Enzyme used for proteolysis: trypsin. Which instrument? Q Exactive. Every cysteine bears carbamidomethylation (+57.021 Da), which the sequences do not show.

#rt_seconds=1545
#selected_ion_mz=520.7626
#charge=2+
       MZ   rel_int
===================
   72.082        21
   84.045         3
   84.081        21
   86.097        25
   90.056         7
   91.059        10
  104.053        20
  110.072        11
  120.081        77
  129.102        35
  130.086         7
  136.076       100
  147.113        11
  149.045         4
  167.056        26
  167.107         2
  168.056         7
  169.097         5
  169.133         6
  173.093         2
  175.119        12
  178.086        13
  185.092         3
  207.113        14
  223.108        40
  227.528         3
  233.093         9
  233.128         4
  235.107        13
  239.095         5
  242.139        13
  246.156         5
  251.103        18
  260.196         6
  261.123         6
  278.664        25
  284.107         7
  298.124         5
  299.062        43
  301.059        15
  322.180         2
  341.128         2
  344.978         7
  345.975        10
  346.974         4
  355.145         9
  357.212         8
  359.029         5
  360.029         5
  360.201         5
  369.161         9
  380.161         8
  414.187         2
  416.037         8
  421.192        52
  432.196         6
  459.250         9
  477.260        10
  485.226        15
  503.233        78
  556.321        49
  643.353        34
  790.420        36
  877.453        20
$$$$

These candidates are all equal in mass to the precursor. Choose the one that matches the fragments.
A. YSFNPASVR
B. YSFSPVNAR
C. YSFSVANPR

B, i.e. YSFSPVNAR.

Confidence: 99%
Interpreted peaks: 136.076 is imm(Y), 120.081 is imm(F), 556.321 is y5+, 223.108 is a2+, 790.420 is y7+, 643.353 is y6+, 278.664 is y5++, 72.082 is imm(V), 877.453 is y8+, 251.103 is b2+, 207.113 is internal-SF-CO, 235.107 is internal-SF, 175.119 is y1+, 233.093 is b2-H2O+, 380.161 is b3-H2O+, 360.201 is y3+, 246.156 is y2+, 185.092 is internal-SP, 322.180 is y6++